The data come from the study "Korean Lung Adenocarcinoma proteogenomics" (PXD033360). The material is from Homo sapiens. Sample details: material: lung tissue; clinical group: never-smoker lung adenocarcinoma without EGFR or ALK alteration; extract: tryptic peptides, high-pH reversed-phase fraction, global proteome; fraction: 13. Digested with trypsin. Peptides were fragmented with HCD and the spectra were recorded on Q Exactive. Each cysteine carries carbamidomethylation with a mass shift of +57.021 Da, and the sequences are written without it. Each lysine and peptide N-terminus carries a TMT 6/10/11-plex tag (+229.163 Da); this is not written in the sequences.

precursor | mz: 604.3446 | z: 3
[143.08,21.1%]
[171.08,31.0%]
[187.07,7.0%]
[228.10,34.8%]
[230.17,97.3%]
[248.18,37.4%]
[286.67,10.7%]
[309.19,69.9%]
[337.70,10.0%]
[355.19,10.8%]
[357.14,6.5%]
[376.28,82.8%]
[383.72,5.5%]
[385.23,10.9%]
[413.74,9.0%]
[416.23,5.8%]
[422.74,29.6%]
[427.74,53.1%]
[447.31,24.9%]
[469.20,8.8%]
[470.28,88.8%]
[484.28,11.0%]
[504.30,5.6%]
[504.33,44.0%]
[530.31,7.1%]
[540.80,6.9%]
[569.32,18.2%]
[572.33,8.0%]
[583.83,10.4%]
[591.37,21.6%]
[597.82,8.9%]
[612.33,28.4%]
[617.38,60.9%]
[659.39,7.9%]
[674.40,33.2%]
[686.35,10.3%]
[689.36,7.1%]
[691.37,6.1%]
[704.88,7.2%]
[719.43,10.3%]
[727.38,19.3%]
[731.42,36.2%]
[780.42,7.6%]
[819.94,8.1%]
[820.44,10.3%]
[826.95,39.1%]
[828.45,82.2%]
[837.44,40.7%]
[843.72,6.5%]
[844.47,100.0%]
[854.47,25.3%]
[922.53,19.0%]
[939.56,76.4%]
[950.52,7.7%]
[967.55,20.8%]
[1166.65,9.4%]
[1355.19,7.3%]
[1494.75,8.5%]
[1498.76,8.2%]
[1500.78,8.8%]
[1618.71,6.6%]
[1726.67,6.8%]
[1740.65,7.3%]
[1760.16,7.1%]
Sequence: GERGPAGLP(+15.99)GGP(+15.99)GAK, probability 0.90
Elemental formula: C72[13C]8H133N21[15N]2O24 | Monoisotopic mass: 1810.0103 Da | Explained intensity: 67% | Bonds covered: 10 of 14 | Organism: Homo sapiens | Neutral mass: 1810.012 Da
Marked peaks: 143.08 is P(+15.99)G-CO internal, 171.08 is P(+15.99)G internal, 228.10 is P(+15.99)GG internal, 230.17 is cleaved tag, 286.67 is b3++, 309.19 is y4++, 337.70 is y5++, 355.19 is b5-NH3++, 376.28 is y1, 416.23 is b2, 422.74 is y7++, 427.74 is b7++, 447.31 is y2, 469.20 is P(+15.99)GGP(+15.99)GA internal, 484.28 is b8++, 504.33 is y3, 540.80 is b9++, 569.32 is b10++, 572.33 is b3, 597.82 is b11++, 612.33 is b4-NH3, 617.38 is y4, 674.40 is y5, 731.42 is y6, 780.42 is b6-NH3, 837.44 is b7-NH3, 844.47 is y7, 854.47 is b7, 939.56 is a8, 950.52 is b8-NH3, 967.55 is b8